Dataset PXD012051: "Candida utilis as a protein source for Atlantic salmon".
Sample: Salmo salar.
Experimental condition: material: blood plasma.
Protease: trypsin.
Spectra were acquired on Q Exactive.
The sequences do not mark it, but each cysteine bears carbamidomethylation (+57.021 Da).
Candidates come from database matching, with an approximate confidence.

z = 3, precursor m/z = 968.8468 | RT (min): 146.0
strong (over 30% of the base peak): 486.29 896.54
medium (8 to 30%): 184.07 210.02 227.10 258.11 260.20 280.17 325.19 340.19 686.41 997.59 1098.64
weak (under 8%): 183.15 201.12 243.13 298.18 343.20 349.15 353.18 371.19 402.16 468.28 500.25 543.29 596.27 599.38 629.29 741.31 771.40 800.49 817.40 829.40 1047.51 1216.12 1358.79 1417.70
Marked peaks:
int TV	201.12
int PE	227.10
int LE	243.13
b3	258.11
y2	260.20
int PIS-H2O	280.17
int PIS	298.18
int IPE	340.19
a4	343.20
b4-H2O	353.18
b4	371.19
int NSEA	402.16
y4-H2O	468.28
y4	486.29
b5-H2O	500.25
y5	599.38
y6	686.41
b8-H2O	771.40
y8	896.54
y9	997.59
y10	1098.64
y12	1358.79
b14	1417.70
Peptide candidates:
#1 EAGIFATVNSEANLEFLTTPISIPEIK | fairly confident
Mods: none
Precursor mass error: +0.6 ppm
Matched intensity: 79%
Bonds covered: 11 of 26
Neutral mass: 2903.519 Da
Residues the ladder does not order: E1-G3, F5-L14, F16-L17, P20-I21, P24-E25, I26-K27